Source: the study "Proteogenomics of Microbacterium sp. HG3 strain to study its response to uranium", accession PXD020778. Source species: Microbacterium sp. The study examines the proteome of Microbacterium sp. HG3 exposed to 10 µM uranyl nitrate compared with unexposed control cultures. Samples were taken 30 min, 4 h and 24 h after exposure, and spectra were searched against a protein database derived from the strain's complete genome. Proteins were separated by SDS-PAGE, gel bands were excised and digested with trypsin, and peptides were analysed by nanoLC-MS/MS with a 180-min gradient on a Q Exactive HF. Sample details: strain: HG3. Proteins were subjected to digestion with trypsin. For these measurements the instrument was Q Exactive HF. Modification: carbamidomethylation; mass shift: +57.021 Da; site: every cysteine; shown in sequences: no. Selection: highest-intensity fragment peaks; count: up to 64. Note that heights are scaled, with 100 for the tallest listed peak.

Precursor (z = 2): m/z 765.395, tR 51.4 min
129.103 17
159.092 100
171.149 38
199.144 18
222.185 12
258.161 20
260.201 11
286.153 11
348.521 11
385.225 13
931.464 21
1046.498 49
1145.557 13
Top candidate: VVWVDGGGHTFEVK
Estimated confidence: fairly high
Lower-ranked matches: none in contention
PTMs: none
Elemental formula: C71H104N18O20
Matched intensity: 90%
Cleavages seen: 4 of 13
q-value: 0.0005
Precursor neutral mass: 1528.775 Da
Order taken from the database: G6-K14
Peak labels:
  931.46 y9
  1046.50 y10
  1145.56 y11
  199.14 b2
  385.23 b3
  129.10 y1-H2O
  171.15 a2
  258.16 int(VW-CO)
  286.15 int(VW)
  159.09 W immonium